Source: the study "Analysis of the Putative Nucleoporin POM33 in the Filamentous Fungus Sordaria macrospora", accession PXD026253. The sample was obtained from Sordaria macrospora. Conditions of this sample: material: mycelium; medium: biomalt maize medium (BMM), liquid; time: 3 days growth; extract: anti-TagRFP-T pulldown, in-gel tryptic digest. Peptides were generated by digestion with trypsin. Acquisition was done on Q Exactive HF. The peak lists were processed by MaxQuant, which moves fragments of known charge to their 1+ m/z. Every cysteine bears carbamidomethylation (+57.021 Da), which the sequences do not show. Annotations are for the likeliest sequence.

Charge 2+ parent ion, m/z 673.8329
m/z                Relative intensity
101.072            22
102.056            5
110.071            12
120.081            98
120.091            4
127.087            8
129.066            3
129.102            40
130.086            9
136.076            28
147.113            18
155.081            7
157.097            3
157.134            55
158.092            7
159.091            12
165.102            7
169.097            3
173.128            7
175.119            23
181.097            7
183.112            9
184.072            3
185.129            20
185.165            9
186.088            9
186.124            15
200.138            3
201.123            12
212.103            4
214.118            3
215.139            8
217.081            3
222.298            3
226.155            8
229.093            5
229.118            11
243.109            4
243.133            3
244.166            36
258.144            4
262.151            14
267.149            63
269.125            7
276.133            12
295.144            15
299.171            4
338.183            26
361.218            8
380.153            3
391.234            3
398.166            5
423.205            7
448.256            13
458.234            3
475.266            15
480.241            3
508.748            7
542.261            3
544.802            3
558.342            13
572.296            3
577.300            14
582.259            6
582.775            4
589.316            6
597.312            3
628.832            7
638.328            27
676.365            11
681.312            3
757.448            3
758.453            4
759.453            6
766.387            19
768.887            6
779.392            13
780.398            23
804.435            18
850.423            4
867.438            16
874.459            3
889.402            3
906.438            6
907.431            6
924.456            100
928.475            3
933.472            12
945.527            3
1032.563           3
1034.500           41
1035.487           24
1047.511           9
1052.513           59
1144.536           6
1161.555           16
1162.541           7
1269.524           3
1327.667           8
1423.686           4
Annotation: y1 at 175.12 | y2 at 262.15 | y3 at 361.22 | y4 at 475.27 | y5 at 638.33 | y6 at 766.39 | y7 at 867.44 | y8 at 924.46 | y9 at 1052.51 | b2 at 295.14 | b3 at 423.21 | y1-NH3 at 158.09 | y4-NH3 at 458.23 | y8-H2O at 906.44 | y8-NH3 at 907.43 | y9-H2O at 1034.50 | y9-NH3 at 1035.49 | a2 at 267.15 | int(QG) at 186.09 | int(NV-CO) at 186.12 | int(NV) at 214.12 | int(FQ) at 276.13 | immonium Q at 101.07 | immonium F at 120.08 | immonium Y at 136.08
Peptide: FFQGTQYNVSR, probability 90%
PTMs: none
Formula: C61H87N17O18
Theoretical neutral mass: 1345.6415 Da
Matched intensity: 50%
Bond coverage: 9 of 10
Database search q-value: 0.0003
Taxon: Sordaria macrospora
Order taken from the database: none